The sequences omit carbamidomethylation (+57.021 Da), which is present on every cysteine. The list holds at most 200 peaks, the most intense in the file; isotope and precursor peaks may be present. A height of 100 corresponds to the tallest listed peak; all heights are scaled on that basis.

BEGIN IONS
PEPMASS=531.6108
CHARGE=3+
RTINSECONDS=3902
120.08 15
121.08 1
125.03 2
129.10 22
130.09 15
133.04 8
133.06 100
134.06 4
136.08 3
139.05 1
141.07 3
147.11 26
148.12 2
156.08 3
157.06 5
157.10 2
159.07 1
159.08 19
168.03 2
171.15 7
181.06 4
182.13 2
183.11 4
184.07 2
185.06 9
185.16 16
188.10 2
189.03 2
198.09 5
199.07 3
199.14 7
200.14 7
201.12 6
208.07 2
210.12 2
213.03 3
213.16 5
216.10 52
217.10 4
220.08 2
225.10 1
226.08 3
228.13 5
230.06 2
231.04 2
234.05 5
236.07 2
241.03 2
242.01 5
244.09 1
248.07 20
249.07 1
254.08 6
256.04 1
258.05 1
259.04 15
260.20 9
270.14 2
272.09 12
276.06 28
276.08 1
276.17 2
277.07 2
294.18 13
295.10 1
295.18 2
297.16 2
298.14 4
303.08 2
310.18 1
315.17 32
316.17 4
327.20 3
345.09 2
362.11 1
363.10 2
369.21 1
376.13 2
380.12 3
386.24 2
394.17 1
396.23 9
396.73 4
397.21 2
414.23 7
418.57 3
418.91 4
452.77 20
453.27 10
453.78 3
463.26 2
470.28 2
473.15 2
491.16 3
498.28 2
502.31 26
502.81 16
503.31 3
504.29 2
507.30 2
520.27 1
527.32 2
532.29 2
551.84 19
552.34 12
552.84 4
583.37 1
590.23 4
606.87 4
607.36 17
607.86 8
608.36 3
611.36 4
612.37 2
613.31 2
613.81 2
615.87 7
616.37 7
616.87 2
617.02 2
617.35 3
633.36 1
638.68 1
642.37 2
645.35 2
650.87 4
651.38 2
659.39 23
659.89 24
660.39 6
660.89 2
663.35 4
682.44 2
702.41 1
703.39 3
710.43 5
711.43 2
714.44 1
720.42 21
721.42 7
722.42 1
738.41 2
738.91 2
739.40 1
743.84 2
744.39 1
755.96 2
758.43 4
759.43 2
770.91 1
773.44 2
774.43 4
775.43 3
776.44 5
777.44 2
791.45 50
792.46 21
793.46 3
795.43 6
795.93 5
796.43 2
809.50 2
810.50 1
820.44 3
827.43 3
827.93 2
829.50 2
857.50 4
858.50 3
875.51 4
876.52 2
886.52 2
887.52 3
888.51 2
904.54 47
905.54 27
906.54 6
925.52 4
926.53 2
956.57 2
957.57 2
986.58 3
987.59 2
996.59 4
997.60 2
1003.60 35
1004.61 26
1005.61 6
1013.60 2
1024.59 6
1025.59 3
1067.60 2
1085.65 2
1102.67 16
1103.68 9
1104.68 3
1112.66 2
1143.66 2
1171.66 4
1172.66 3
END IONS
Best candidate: DCSQVVIAGRNVFK
Match probability: 0.99
PTMs: only the fixed ones; Molecular formula: C68H113N21O21S; Error: -2.2 ppm; Intensity explained: 66%; Protein match: GATOR2 complex protein WDR24 (LOC113502209, A0A7E5WFI7); Position in protein: 23-36; Measured neutral mass: 1591.811 Da
Fragment annotation: imm. F 120.08, imm. F isotope 121.08, y(1)-H2O+ 129.10, y(1)-NH3+ 130.09, imm. C(cam) 133.04, y(1)+ 147.11, y(1)+ isotope 148.12, internal-VV-CO 171.15, internal-VI-CO 185.16, internal-SQ-CO 188.10, internal-SQ-H2O 198.09, internal-VV 199.14, internal-QV-CO 200.14, internal-VI 213.16, internal-SQ 216.10, internal-SQ isotope 217.10, internal-QV 228.13, a(2)+ 248.07, a(2)+ isotope 249.07, b(2)-H2O+ 258.05, b(2)+ 276.06, y(2)-H2O+ 276.17, b(2)+ isotope 277.07, y(2)+ 294.18, y(2)+ isotope 295.18, internal-SQV-H2O 297.16, internal-SQV 315.17, internal-SQV isotope 316.17, internal-QVV 327.20, b(3)-H2O+ 345.09, b(3)+ 363.10, internal-CSQ 376.13, y(7)++ 396.23, y(7)++ isotope 396.73, internal-SQVV 414.23, y(8)++ 452.77, y(8)++ isotope 453.27, y(8)++ 2nd isotope 453.78, b(4)-H2O+ 473.15, b(4)+ 491.16, y(9)++ 502.31, y(9)++ isotope 502.81, y(9)++ 2nd isotope 503.31, y(4)+ 507.30, y(10)++ 551.84, y(10)++ isotope 552.34, y(10)++ 2nd isotope 552.84, b(5)+ 590.23, y(11)-NH3++ 607.36, y(11)-NH3++ isotope 607.86, y(11)-NH3++ 2nd isotope 608.36, y(11)++ 615.87, y(11)++ isotope 616.37, y(11)++ 2nd isotope 616.87, y(12)-NH3++ 650.87, y(12)-NH3++ isotope 651.38, y(12)++ 659.39, y(12)++ isotope 659.89, y(12)++ 2nd isotope 660.39, y(12)++ 3rd isotope 660.89, y(6)-NH3+ 703.39, y(6)+ 720.42, y(6)+ isotope 721.42, y(6)+ 2nd isotope 722.42, y(13)++ 739.40, y(7)-NH3+ 774.43, y(7)-NH3+ isotope 775.43, y(7)+ 791.45, y(7)+ isotope 792.46, y(7)+ 2nd isotope 793.46, y(8)-NH3+ 887.52, y(8)-NH3+ isotope 888.51, y(8)+ 904.54, y(8)+ isotope 905.54, y(8)+ 2nd isotope 906.54, y(9)-NH3+ 986.58, y(9)-NH3+ isotope 987.59, y(9)+ 1003.60, y(9)+ isotope 1004.61, y(9)+ 2nd isotope 1005.61, y(10)-NH3+ 1085.65, y(10)+ 1102.67, y(10)+ isotope 1103.68, y(10)+ 2nd isotope 1104.68

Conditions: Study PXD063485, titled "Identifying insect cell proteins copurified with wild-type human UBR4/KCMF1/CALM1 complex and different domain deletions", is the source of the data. The analysed material came from Trichoplusia ni. Experimental condition: strain: High Five cells; material: purified recombinant human UBR4/KCMF1/CALM1 complex with copurified insect proteins; extract: HisTrap affinity and size-exclusion purification. Proteolysis: trypsin. Data were collected with HCD fragmentation on Orbitrap Exploris 480.